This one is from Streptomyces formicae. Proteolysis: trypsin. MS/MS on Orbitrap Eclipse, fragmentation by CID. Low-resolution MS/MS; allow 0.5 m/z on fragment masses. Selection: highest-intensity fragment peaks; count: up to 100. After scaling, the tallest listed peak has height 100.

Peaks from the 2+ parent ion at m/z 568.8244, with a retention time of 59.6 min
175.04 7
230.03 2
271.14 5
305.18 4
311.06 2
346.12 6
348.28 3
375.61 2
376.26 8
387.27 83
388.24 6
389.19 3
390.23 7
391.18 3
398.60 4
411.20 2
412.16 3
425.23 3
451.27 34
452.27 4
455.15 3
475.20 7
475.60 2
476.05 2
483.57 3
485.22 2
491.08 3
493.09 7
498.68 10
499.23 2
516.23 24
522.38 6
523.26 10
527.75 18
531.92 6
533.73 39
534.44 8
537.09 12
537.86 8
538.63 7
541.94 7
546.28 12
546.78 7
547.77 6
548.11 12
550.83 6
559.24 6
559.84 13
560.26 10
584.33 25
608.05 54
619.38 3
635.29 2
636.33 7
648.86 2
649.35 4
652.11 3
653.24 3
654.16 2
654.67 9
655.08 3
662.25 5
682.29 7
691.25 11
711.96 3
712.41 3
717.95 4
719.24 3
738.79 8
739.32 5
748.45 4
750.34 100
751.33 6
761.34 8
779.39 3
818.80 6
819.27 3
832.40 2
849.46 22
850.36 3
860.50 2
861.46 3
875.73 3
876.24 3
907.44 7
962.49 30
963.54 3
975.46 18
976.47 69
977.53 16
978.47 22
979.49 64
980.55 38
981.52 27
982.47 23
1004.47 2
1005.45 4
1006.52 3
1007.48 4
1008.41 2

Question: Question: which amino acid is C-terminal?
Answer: R = arginine.

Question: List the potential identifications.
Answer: [+304.2071]-AVC[+57.0215]DVLR (secure, 99%)

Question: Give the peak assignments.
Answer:
  175.04 y1
  348.28 a1
  376.26 b1
  387.27 y3
  388.24 y3 M+1
  475.20 b2
  559.84 p-H2O^2
  635.29 b3
  662.25 y5
  750.34 b4
  751.33 b4 M+1
  761.34 y6
  849.46 b5
  850.36 b5 M+1
  962.49 b6
  963.54 b6 M+1